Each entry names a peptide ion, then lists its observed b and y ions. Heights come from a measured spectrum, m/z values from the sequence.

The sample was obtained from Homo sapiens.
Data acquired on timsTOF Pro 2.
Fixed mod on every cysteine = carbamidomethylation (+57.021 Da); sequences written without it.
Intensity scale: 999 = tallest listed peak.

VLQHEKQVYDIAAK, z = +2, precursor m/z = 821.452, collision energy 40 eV
341.218 452 b3
478.277 452 b4
517.298 780 y5
607.320 831 b5
735.415 868 b6
779.430 474 y7
907.488 292 y8
1240.632 394 b10
1424.753 999 b12
1429.743 379 y12

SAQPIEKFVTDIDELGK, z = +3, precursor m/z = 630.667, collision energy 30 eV
287.135 454 b3
451.243 407 b8^2+
561.288 171 y5
626.314 112 b6
632.843 259 y11^2+
674.372 250 y6
697.364 292 y12^2+
722.870 424 b13^2+
753.906 333 y13^2+
754.409 362 b7
789.399 351 y7
802.432 999 y14^2+
866.462 203 y15^2+
872.444 177 b16^2+
890.447 262 y8
901.478 189 b8
989.515 298 y9
1136.583 259 y10
1264.678 227 y11

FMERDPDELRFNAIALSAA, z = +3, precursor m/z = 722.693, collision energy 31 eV
361.208 182 y4
645.301 380 b10^2+
811.375 813 b13^2+
867.917 639 b14^2+
903.436 797 b15^2+
959.978 999 b16^2+
1003.494 764 b17^2+
1020.409 186 b8
1039.012 696 b18^2+

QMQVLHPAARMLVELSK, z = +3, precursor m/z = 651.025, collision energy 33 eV
260.106 625 b2
347.229 203 y3
388.165 290 b3
487.233 370 b4
523.805 382 y9^2+
575.340 283 y5
607.850 346 y11^2+
676.379 999 y12^2+
732.921 713 y13^2+
782.456 334 y14^2+
802.924 426 b14^2+
846.485 529 y15^2+
902.982 521 b16^2+
912.005 836 y16^2+
1214.693 44 y11

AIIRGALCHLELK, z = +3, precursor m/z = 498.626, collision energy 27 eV
260.197 469 y2
320.195 502 y5^2+
389.239 260 y3
400.210 251 y6^2+
456.752 437 y7^2+
496.777 613 b9^2+
502.324 455 y4
511.335 441 b5
520.781 655 y9^2+
553.319 962 b10^2+
582.372 339 b6
598.832 511 y10^2+
617.840 999 b11^2+
639.382 780 y5
655.374 920 y11^2+
674.382 121 b12^2+
695.456 539 b7
711.916 929 y12^2+
799.413 404 y6
855.487 520 b8
912.497 339 y7
992.546 209 b9

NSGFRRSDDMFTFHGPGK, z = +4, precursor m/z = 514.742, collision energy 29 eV
204.134 325 y2
301.187 445 y3
358.208 457 y4
403.207 488 b7^2+
406.172 337 b4
445.730 290 y8^2+
460.720 438 b8^2+
495.267 380 y5
518.234 999 b9^2+
583.754 759 b10^2+
642.336 538 y6
657.288 527 b11^2+
707.812 519 b12^2+
743.383 275 y7
781.346 387 b13^2+
805.406 472 b7
849.876 105 b14^2+
878.386 256 b15^2+
899.428 147 y15^2+
920.433 182 b8
1136.519 275 y10
1251.546 120 y11

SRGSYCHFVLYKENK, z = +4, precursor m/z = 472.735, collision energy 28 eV
388.194 753 b4
390.198 550 y3
424.677 702 b7^2+
447.258 999 y7^2+
498.211 796 b8^2+
518.293 680 y4
547.745 622 b9^2+
551.257 622 b5
589.322 775 y9^2+
604.287 586 b10^2+
681.357 688 y5
711.288 261 b6
794.441 463 y6
848.347 644 b7
893.509 362 y7

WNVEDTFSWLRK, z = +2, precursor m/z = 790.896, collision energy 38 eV
301.130 999 b2
400.198 649 b3
416.298 406 y3
529.241 830 b4
602.377 632 y4
644.267 220 b5
689.409 660 y5
745.315 299 b6
836.478 198 y6
892.384 412 b7
937.525 378 y7
1052.552 412 y8
1165.495 457 b9
1181.595 361 y9
1280.663 519 y10
1394.706 147 y11

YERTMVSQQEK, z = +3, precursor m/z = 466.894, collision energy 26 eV
404.214 544 y3
532.273 640 y4
553.785 921 y9^2+
618.306 652 y10^2+
619.305 275 y5
681.302 586 b5
718.373 999 y6